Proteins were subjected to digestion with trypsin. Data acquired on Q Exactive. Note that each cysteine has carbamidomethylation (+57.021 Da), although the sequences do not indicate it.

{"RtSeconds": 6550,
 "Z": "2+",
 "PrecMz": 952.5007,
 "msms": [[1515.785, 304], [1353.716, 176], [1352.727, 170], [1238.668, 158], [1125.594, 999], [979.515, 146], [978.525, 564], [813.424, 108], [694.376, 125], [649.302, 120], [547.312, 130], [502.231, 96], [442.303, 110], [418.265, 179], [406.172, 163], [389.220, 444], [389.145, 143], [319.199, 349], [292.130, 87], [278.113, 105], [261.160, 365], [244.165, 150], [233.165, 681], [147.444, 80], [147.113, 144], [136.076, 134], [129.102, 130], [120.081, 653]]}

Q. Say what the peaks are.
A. 147.113: y1 +K, 319.199: y3 +TA, 418.265: y4 +V, 547.312: y5 +E, 694.376: y6 +F, 978.525: y9 +GNI, 1125.594: y10 +F, 1238.668: y11 +I, 1352.727: y12 +N, 1515.785: y13 +Y, 261.160: b2 +FI, 389.220: b3 +Q, 129.102: y1-H2O, 813.424: y14-H2O²⁺, 649.302: b5-NH3, 233.165: a2, 278.113: int YN, 292.130: int QY, 406.172: int QYN, 120.081: F immonium, 136.076: Y immonium

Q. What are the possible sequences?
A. FIQYNIFGNIFEVTAK [0.99]

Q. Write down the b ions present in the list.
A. b2 and b3.